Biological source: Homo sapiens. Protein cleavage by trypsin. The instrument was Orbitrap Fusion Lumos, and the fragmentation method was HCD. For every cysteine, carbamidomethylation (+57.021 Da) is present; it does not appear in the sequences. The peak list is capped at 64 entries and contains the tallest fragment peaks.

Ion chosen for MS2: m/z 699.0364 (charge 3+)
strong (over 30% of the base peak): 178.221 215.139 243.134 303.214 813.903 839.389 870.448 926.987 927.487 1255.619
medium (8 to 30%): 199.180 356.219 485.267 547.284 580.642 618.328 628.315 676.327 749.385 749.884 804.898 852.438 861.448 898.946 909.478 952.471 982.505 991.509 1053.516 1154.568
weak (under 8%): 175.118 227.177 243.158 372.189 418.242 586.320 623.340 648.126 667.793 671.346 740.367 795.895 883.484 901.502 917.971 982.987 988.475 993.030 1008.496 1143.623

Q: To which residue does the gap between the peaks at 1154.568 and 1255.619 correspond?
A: It works out to 101.051, which fits threonine (T) (residue mass 101.048).

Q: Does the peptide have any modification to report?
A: Yes, modified as follows: a diglycine remnant of ubiquitin on K6.

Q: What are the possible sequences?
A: IEILEK[GG]TTTIYEEDKR [confident, 99%]

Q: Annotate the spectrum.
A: 175.118 y1, 199.180 IL-CO internal, 215.139 a2, 227.177 IL internal, 243.134 b2, 303.214 y2, 356.219 b3, 372.189 EK[GG] internal, 418.242 y3, 547.284 y4, 586.320 LEK[GG]T internal, 618.328 y14+++, 628.315 y10++, 676.327 y5, 749.385 y11++, 749.884 y11++ isotope, 804.898 y12-H2O++, 813.903 y12++, 839.389 y6, 861.448 y13-H2O++, 870.448 y13++, 926.987 y14++, 927.487 y14++ isotope, 952.471 y7, 982.505 y15-H2O++, 982.987 y15-NH3++, 991.509 y15++, 1053.516 y8, 1143.623 b9, 1154.568 y9, 1255.619 y10